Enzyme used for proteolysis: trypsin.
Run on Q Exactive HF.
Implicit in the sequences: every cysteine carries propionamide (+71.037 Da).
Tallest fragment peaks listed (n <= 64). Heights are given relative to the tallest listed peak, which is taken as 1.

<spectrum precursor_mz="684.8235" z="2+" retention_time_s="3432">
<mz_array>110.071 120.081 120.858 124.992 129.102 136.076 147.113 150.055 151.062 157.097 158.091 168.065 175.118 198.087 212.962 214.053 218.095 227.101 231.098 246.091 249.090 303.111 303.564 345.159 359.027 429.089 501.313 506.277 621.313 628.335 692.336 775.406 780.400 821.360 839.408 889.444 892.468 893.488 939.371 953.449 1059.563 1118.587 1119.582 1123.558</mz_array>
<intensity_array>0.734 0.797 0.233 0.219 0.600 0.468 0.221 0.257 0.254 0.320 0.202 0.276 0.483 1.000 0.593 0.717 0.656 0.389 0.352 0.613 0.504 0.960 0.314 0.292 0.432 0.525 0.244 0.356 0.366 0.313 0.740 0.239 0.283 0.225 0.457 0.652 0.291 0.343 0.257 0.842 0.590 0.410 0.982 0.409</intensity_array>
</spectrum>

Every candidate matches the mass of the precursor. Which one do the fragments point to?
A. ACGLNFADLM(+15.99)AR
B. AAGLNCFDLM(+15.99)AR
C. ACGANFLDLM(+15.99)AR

ACGLNFADLM(+15.99)AR, option A.

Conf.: near certain, 99%
Peak labels: 120.081 (immonium F); 158.091 (y(1)-NH3); 175.118 (y(1)); 218.095 (a(2)); 246.091 (b(2)); 303.111 (b(3)); 345.159 (internal-CGL); 506.277 (y(4)); 692.336 (y(6)); 775.406 (y(7)-CH4SO); 839.408 (y(7)); 953.449 (y(8)); 1059.563 (y(10)-CH4SO); 1123.558 (y(10))